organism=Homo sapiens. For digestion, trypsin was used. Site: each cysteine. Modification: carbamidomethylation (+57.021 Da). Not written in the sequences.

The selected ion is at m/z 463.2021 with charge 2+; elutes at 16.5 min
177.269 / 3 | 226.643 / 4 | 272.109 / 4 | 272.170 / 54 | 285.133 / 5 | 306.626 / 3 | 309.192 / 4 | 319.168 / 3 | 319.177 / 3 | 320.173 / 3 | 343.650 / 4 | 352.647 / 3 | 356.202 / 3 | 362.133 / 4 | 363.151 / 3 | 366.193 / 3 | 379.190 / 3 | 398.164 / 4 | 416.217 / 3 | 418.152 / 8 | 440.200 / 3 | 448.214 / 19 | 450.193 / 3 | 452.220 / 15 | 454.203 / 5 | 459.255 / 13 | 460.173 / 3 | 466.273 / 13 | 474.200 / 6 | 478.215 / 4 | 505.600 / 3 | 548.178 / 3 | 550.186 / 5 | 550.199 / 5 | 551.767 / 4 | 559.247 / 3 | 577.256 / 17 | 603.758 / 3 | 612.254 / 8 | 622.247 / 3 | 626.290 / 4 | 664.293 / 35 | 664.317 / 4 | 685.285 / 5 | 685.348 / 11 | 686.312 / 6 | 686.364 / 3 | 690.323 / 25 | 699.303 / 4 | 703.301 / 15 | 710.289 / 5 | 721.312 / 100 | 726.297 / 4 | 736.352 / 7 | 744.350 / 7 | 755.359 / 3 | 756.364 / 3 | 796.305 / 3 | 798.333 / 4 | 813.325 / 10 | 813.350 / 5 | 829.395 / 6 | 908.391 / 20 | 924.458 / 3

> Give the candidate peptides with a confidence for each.
GFGSEEGSR 99%

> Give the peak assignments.
ion	m/z
y3	319.168
y4	448.214
y5	577.256
y6	664.293
y7	721.312
y5-H2O	559.247
y7-H2O	703.301
y7-NH3^2	352.647
prec-H2O^2	454.203

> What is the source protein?
RNA-binding protein 8A (RBM8A, Q9Y5S9), residues 39 to 47.